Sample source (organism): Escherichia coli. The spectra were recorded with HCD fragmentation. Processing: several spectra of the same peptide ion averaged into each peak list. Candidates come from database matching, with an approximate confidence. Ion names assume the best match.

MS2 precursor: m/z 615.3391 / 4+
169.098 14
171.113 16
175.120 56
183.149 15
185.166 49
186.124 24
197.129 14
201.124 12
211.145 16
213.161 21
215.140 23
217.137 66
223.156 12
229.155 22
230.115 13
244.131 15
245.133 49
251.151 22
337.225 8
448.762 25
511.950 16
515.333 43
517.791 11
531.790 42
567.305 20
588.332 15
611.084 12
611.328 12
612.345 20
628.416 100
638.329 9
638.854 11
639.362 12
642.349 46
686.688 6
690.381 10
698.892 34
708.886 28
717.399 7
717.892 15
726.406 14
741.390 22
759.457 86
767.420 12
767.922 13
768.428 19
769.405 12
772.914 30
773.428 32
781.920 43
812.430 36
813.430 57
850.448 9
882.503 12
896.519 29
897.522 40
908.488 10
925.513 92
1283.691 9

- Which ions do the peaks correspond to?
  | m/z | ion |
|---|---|
| 175.120 | y1 |
| 197.129 | int LT-H2O |
| 215.140 | int LT |
| 217.137 | int ML-CO |
| 223.156 | int LH-CO |
| 230.115 | int TQ |
| 245.133 | int ML |
| 251.151 | int LH |
| 448.762 | y7++ |
| 511.950 | y13+++ |
| 515.333 | y4 |
| 531.790 | b9++ |
| 567.305 | b15+++ |
| 588.332 | b10++ |
| 611.084 | parent-NH3++++ |
| 611.328 | parent-NH3++++ isotope |
| 612.345 | b5 |
| 628.416 | y5 |
| 638.854 | b11++ |
| 639.362 | b11++ isotope |
| 642.349 | y11++ |
| 686.688 | b18+++ |
| 690.381 | y12-NH3++ |
| 698.892 | y12++ |
| 708.886 | b13-H2O++ |
| 717.892 | b13++ |
| 741.390 | b6 |
| 759.457 | y6 |
| 767.420 | y13++ |
| 767.922 | y13++ isotope |
| 768.428 | y13++ 2nd isotope |
| 772.914 | b14-H2O++ |
| 773.428 | b14-H2O++ isotope |
| 781.920 | b14++ |
| 812.430 | b7 |
| 850.448 | b15++ |
| 896.519 | y7 |
| 897.522 | a8 |
| 908.488 | b8-NH3 |
| 925.513 | b8 |
| 1283.691 | y11 |

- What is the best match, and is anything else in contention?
  [Carbamyl]-LIARDEALHLTGTQHMLNLLR, almost certain